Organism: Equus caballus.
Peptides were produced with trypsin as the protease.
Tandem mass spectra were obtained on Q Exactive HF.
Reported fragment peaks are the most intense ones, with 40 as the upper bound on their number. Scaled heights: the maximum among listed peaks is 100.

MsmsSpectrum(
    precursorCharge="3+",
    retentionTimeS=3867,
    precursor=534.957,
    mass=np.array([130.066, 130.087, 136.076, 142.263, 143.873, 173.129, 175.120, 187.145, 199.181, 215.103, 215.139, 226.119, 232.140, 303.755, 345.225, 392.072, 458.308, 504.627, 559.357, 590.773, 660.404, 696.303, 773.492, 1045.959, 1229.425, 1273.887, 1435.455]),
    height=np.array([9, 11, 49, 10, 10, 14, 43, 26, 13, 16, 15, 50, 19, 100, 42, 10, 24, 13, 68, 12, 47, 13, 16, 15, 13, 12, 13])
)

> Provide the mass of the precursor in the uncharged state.
Result 1601.849 Da; calc: (m/z − 1.00728) × 3.

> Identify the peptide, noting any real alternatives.
* VDFPQDQLTTLIGR 99%

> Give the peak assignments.
y1: 175.120
int(LT-CO): 187.145
b2: 215.103
int(LT): 215.139
int(PQ): 226.119
y2: 232.140
y3: 345.225
y4: 458.308
y5: 559.357
y6: 660.404
y7: 773.492

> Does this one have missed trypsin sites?
The peptide contains none.

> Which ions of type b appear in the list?
b2.

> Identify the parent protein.
Malate dehydrogenase (MDH2, F6TYW4), residues 216 to 229.

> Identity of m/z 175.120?
m/z 175.120 corresponds to y1, i.e. the last residue (R), charge 1+.